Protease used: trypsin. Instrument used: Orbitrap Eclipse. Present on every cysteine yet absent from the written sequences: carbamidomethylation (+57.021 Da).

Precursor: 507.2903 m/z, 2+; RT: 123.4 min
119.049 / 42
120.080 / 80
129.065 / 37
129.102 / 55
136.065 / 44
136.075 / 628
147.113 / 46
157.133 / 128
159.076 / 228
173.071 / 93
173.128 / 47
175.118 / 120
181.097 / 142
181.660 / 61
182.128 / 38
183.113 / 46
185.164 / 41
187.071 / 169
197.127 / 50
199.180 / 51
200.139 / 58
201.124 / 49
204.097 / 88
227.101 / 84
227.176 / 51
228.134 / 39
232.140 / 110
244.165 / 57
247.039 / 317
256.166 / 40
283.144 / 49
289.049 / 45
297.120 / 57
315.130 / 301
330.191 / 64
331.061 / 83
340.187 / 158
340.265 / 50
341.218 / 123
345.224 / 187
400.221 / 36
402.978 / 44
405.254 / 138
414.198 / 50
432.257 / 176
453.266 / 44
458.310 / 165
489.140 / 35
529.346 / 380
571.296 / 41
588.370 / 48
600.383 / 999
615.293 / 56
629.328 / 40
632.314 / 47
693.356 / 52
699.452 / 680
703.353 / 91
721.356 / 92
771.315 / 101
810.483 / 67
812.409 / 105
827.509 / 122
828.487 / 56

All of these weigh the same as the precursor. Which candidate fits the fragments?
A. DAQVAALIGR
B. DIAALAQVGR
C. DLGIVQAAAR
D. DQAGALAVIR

A, sequence DAQVAALIGR. Matched b and y ions: 11 for A, 2 for B, 1 for C and 4 for D.

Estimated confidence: 0.99
Peak identities: 159.076 = a2 | 175.118 = y1 | 187.071 = b2 | 199.180 = internal LI-CO | 200.139 = internal QV-CO | 227.176 = internal LI | 228.134 = internal QV | 232.140 = y2 | 256.166 = internal AAL | 297.120 = b3-H2O | 315.130 = b3 | 345.224 = y3 | 414.198 = b4 | 458.310 = y4 | 529.346 = y5 | 600.383 = y6 | 699.452 = y7 | 810.483 = y8-NH3 | 827.509 = y8